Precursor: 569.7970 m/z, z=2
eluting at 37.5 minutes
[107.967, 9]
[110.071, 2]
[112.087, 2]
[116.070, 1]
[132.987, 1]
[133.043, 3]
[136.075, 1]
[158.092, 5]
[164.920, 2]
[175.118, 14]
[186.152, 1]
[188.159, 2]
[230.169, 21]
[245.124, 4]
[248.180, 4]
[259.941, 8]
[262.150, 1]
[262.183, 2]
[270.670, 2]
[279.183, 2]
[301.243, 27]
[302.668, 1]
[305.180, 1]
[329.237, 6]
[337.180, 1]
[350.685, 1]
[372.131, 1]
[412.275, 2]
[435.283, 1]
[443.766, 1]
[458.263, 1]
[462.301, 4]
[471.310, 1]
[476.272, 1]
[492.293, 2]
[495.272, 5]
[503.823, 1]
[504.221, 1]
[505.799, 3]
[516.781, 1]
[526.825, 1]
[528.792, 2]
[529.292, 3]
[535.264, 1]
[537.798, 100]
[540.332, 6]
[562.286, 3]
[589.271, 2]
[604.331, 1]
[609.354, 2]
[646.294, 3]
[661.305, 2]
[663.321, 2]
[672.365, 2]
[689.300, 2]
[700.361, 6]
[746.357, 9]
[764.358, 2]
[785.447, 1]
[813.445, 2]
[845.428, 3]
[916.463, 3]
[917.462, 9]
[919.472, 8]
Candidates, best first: {"[+229.1629]-VM[+15.9949]QC[+57.0215]LSR": "99%"}
Mods: a TMT 6/10/11-plex tag on the N-terminus, oxidation on M2 and carbamidomethylation on C4
Molecular formula: C43[13C]4H84N13[15N]O14S2
Error: -3.8 ppm
Bond coverage: 6 of 6
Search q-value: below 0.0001
Protein's organism: Mus musculus
Residues whose order the peaks leave open: none
Fragment annotation:
| m/z | ion |
|---|---|
| 112.087 | Imm-R-NH3 |
| 133.043 | Imm-C(cam) |
| 158.092 | y1-NH3 |
| 175.118 | y1 |
| 230.169 | cleaved tag |
| 245.124 | y2-NH3 |
| 262.150 | y2 |
| 301.243 | a1 |
| 329.237 | b1 |
| 412.275 | b2-CH4SO |
| 458.263 | b2-H2O |
| 476.272 | b2 |
| 535.264 | y4 |
| 537.798 | parent-CH4SO 2+ |
| 540.332 | b3-CH4SO |
| 604.331 | b3 |
| 646.294 | y5-NH3 |
| 663.321 | y5 |
| 700.361 | b4-CH4SO |
| 746.357 | y6-CH4SO |
| 764.358 | b4 |
| 813.445 | b5-CH4SO |

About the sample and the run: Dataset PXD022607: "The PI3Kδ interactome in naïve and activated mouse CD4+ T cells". Taxonomy: Mus musculus. Recorded for this sample: material: CD4+ T cell blasts; extract: streptavidin affinity purification; mixed: p110δ-AviTag vs control pull-down, unstimulated vs TCR-stimulated. Proteins were cut into peptides with trypsin. Acquisition: HCD on Q Exactive Plus.